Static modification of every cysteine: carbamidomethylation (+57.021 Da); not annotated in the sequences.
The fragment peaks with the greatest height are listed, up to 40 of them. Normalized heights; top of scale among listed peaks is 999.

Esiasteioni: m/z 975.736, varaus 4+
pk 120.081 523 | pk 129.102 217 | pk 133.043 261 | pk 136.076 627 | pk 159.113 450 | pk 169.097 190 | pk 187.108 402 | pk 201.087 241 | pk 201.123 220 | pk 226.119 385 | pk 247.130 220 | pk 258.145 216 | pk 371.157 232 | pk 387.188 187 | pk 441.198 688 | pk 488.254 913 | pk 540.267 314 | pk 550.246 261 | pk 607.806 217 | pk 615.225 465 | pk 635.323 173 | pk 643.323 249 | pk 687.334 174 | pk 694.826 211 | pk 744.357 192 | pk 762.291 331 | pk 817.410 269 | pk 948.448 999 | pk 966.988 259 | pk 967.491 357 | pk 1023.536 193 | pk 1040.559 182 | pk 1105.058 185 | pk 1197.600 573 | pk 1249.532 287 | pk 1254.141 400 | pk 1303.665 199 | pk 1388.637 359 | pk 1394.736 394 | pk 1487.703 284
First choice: SVAEYTANLCANVIGQYIFGALAHESKESILGWCK, highly likely
Molecular formula: C174H267N45O53S2; Matched intensity: 41%; Order not fixed by the main ion series: S1-V2, T6-N12, G15-Q16, F19-K35
Matched peaks: y17²⁺ = 966.988 | y18²⁺ = 1023.536 | y19²⁺ = 1105.058 | y21²⁺ = 1197.600 | y22²⁺ = 1254.141 | y23²⁺ = 1303.665 | b2 = 187.108 | b3 = 258.145 | b4 = 387.188 | b5 = 550.246 | y1-H2O = 129.102 | b2-H2O = 169.097 | a2 = 159.113 | imm. F = 120.081 | imm. C(cam) = 133.043 | imm. Y = 136.076 | y17²⁺ M+1 = 967.491

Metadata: Proteins were digested with trypsin. Instrument: Orbitrap Exploris 480 (fragmentation by HCD).